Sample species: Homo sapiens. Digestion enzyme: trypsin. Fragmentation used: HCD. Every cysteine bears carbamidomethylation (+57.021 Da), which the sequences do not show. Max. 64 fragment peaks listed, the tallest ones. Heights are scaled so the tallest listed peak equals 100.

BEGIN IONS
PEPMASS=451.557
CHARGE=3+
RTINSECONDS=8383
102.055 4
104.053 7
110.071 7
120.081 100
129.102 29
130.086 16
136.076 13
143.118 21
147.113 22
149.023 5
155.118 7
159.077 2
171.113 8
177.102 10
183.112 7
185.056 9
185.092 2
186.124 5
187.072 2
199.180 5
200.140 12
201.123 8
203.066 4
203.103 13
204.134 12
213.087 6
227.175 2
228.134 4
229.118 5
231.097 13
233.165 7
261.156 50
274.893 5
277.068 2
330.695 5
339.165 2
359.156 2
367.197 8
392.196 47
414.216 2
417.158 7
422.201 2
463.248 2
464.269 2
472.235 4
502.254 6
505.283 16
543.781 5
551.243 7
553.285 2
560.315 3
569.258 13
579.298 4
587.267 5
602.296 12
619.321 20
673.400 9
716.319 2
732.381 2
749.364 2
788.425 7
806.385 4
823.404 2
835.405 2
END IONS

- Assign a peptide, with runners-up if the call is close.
  TEEGLGFNIMGGK [99%]

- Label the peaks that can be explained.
  147.113 y1, 204.134 y2, 261.156 y3, 392.196 y4, 505.283 y5, 619.321 y6, 823.404 y8, 231.097 b2, 417.158 b4, 587.267 b6, 129.102 y1-H2O, 130.086 y1-NH3, 186.124 y2-H2O, 602.296 y6-NH3, 749.364 y7-NH3, 806.385 y8-NH3, 213.087 b2-H2O, 569.258 b6-H2O, 716.319 b7-H2O, 203.103 a2, 143.118 internal GL-CO, 159.077 internal EG-CO, 171.113 internal GL, 187.072 internal EG, 200.140 internal NI-CO, 228.134 internal NI, 102.055 immonium E, 104.053 immonium M, 120.081 immonium F

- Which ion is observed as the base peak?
  At m/z 120.081 the ion is immonium F, which denotes the immonium ion of phenylalanine.